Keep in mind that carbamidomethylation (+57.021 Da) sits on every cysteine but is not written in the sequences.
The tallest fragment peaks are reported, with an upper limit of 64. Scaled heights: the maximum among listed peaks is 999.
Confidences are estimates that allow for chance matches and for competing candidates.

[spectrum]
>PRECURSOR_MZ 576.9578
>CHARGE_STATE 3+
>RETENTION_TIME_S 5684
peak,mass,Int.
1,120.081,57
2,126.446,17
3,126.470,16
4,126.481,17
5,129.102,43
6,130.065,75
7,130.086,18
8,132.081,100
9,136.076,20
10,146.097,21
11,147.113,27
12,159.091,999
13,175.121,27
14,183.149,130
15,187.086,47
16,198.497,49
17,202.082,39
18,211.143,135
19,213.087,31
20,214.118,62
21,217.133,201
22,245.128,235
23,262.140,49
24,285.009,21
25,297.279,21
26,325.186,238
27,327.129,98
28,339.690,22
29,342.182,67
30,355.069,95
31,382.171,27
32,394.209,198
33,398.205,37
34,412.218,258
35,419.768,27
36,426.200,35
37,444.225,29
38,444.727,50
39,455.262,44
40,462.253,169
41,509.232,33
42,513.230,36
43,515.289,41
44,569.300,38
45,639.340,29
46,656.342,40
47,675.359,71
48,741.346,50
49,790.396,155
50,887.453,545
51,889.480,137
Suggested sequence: [Delta:H(2)C(2)]-FAPLNSWPDNVSLDK, 85%
Monoisotopic mass: 1727.8519 Da | Intensity explained: 77% | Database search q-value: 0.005 | Protein: Catalase-peroxidase (katG, A0A8S8ZXI8) | Organism: Sordaria macrospora | Measured neutral mass: 1727.852 Da | Order not shown by the fragments: F1-A2, N10-V11, S12-L13
Marked peaks: 120.081: immonium F, 129.102: y_1-H2O, 130.086: y_1-NH3, 146.097: a_1, 147.113: y_1, 159.091: immonium W, 183.149: PL-CO internal, 202.082: NS internal, 211.143: PL internal, 213.087: PD internal, 214.118: NV internal, 217.133: a_2, 245.128: b_2, 262.140: y_2, 325.186: PLN internal, 327.129: PDN internal, 342.182: b_3, 412.218: PLNS internal, 426.200: PDNV internal, 444.225: y_8++, 455.262: b_4, 462.253: y_4, 513.230: PDNVS internal, 569.300: b_5, 656.342: b_6, 675.359: y_6, 790.396: y_7, 887.453: y_8

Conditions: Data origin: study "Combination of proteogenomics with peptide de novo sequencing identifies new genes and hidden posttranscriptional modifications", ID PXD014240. Origin (species): Sordaria macrospora. The sample: strain: R19027 (wild type); genotype: wild type; genome: PRJNA391581; material: mycelium; time: 7 days; medium: BMM liquid medium; method: trypsin digestion, pH 8. Proteins were cut into peptides with trypsin.